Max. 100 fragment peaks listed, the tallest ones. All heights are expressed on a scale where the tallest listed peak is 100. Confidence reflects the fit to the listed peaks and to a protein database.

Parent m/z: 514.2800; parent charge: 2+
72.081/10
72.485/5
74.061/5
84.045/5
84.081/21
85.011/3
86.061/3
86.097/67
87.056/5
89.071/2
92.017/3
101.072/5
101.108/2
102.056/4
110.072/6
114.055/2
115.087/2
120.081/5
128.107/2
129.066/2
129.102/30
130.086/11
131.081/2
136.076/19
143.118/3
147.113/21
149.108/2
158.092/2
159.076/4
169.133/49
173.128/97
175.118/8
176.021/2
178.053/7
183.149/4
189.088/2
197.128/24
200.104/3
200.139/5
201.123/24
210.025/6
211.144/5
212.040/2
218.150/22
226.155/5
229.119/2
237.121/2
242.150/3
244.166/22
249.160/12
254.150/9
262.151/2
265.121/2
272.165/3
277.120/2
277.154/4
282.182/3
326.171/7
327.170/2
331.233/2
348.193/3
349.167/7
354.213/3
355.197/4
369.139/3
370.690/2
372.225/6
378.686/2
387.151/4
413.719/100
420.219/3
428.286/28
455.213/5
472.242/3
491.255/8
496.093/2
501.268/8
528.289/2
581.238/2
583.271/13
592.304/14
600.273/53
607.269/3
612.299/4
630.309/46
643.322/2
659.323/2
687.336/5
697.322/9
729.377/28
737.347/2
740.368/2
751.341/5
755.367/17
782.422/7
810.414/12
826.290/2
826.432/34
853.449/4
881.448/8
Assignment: SLPVEEQPK at M+1
Confidence: 90%
Next best: none
Molecular formula: C45H75N11O16 | Calculated mass: 1025.5393 Da | Backbone bonds with an ion: 7 of 8
Peak assignments:
mz,ion
72.08,immonium V
84.05,immonium E-H2O
84.08,immonium K-NH3
86.10,immonium L/I
101.07,immonium Q
101.11,immonium K
102.06,immonium E
129.10,y1-H2O
130.09,y1-NH3
147.11,y1
169.13,int. PV-CO
173.13,a2
183.15,int. LP-CO
197.13,int. PV
201.12,b2
211.14,int. LP
226.16,y2-H2O
229.12,int. VE
244.17,y2
326.17,int. PVE
354.21,y3-H2O
355.20,y3-NH3
369.14,int. EEQ-H2O
372.23,y3
387.15,int. EEQ
413.72,y7 2+
455.21,int. PVEE
501.27,y4
583.27,int. PVEEQ
612.30,y5-H2O
630.31,y5
729.38,y6
826.43,y7
Probable co-eluting peptide: (+42.01)-ANRTDPLAK, charge 2, m/z 514.28; its peaks: y2 218.15, y3 331.23, y4 428.29, b5 600.27, b6 697.32, b7 810.41, b8 881.45

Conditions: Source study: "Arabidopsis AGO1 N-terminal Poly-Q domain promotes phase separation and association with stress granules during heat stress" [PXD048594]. The sample was sourced from Arabidopsis thaliana. Sample details: material: seedlings, GFP immunoprecipitate. Digestion was done with trypsin. Note that the instrument was Q Exactive Plus.